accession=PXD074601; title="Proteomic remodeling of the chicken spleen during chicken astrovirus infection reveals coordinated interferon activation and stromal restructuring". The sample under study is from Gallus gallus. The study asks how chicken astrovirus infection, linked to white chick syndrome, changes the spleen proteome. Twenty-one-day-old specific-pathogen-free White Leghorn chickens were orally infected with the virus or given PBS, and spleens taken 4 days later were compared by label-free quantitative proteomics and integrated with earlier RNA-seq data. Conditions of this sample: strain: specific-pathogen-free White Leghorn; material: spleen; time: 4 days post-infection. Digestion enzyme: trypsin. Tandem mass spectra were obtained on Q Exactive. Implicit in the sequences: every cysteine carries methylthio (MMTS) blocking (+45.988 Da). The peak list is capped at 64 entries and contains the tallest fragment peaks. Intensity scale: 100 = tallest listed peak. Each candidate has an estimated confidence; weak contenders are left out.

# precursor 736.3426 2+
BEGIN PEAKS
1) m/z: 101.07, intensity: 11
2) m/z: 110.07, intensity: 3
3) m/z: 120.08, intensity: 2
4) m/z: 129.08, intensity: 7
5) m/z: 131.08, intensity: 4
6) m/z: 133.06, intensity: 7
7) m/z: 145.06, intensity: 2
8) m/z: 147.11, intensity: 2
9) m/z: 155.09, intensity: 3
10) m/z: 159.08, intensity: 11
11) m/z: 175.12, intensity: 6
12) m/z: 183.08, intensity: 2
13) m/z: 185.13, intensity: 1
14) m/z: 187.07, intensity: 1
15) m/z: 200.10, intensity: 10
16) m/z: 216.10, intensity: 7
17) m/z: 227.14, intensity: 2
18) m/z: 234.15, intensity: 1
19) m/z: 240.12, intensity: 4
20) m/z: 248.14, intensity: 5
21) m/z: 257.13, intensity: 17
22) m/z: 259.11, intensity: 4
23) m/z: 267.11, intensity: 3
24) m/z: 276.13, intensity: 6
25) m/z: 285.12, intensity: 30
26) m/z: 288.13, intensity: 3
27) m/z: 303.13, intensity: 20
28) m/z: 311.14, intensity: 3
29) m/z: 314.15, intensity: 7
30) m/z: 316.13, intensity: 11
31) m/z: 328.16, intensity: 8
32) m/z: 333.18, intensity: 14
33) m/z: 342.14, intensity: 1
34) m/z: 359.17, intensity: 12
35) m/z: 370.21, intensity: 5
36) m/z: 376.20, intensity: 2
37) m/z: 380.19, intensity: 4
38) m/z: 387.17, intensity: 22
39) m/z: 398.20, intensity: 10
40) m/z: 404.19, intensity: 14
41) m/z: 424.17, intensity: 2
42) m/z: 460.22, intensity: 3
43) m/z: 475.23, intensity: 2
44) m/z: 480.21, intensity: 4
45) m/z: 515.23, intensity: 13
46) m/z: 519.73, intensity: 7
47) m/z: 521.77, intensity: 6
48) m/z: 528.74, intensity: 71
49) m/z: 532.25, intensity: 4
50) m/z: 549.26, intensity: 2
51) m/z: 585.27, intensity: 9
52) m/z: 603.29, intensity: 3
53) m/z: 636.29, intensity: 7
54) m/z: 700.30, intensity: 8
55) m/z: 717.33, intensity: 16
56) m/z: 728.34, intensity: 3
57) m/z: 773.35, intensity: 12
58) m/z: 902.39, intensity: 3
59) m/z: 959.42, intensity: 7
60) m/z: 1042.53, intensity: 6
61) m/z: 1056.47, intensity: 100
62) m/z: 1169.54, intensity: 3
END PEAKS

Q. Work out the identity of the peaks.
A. 175.12 -> y1 +R, 549.26 -> y5, 636.29 -> y6 +S, 773.35 -> y7 +H, 902.39 -> y8 +E, 959.42 -> y9 +G, 480.21 -> y9++, 1056.47 -> y10 +P, 528.74 -> y10++, 1169.54 -> y11 +I, 585.27 -> y11++, 159.08 -> b2 +SA, 216.10 -> b3 +G, 303.13 -> b4 +S, 519.73 -> y10-H2O++, 285.12 -> b4-H2O, 398.20 -> b5-H2O, 131.08 -> a2, 145.06 -> internal GS, 187.07 -> internal GE, 267.11 -> internal EH, 110.07 -> imm H

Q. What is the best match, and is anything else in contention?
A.
  SAGSIPGEHSTDSAR (99%)

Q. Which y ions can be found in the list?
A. y1, y5, y6, y7, y8, y9, y10 and y11.